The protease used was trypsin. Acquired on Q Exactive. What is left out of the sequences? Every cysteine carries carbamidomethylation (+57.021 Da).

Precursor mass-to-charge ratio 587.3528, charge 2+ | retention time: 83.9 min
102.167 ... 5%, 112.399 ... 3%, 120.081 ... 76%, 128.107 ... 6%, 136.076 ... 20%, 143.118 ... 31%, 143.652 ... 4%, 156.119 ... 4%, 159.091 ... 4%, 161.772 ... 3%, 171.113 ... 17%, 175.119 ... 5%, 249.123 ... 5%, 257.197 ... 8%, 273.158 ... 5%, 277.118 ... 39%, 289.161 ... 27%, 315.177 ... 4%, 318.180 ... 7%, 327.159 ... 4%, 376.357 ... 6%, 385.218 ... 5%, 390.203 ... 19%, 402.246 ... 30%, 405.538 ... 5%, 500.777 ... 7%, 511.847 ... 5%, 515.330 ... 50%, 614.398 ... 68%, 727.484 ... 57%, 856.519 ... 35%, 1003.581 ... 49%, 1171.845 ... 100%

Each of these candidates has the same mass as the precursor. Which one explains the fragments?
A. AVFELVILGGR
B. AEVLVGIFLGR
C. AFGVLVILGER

Which one? A, AVFELVILGGR.

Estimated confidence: 0.99
Interpreted peaks: immonium F (120.081), a_2 (143.118), b_2 (171.113), y_1 (175.119), int FE-CO (249.123), int FE (277.118), y_3 (289.161), b_3 (318.180), y_4-NH3 (385.218), int FEL (390.203), y_4 (402.246), y_5 (515.330), y_6 (614.398), y_7 (727.484), y_8 (856.519), y_9 (1003.581)